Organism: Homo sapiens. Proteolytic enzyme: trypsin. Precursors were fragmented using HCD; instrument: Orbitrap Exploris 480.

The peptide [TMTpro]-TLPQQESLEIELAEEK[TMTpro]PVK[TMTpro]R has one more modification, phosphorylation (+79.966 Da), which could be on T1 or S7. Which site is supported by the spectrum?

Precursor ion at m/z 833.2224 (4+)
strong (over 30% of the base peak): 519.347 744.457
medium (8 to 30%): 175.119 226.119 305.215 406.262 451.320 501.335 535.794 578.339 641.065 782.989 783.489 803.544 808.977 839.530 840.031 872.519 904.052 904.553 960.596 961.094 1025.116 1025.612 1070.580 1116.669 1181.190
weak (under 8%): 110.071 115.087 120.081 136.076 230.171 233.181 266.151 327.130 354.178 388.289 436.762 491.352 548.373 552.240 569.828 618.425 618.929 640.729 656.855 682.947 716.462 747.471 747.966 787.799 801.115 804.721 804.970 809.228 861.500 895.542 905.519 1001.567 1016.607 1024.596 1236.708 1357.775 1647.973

The site turns out to be S7: [TMTpro]-TLPQQES[Phospho]LEIELAEEK[TMTpro]PVK[TMTpro]R. A fit to b_1 at 406.262, b_2 at 519.347 and b_4 at 744.457 is obtained with S7 and not with T1.

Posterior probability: 0.99
Assignments: {"y_1": 175.119, "y_4": 803.544, "y_5 2+": 618.425, "y_6 2+": 682.947, "y_7 2+": 747.471, "y_8 2+": 782.989, "y_9 2+": 839.530, "y_10 2+": 904.052, "y_11 2+": 960.596, "y_11 3+": 640.729, "y_12 2+": 1025.116, "b_1": 406.262, "b_2": 519.347, "b_4": 744.457, "b_5": 872.519, "b_6": 1001.567, "y_10-NH3 2+": 895.542, "y_12-NH3 2+": 1016.607, "b_2-H2O": 501.335, "b_7-H3PO4": 1070.580, "a_2": 491.352, "a_4": 716.462, "int. PQ": 226.119, "int. PQQ": 354.178, "intact tag": 305.215, "y_5 2+ M+1": 618.929, "y_11 3+ M+1": 641.065, "y_7 2+ M+1": 747.966, "y_8 2+ M+1": 783.489, "y_9 2+ M+1": 840.031, "y_10 2+ M+1": 904.553, "y_11 2+ M+1": 961.094, "y_12 2+ M+1": 1025.612}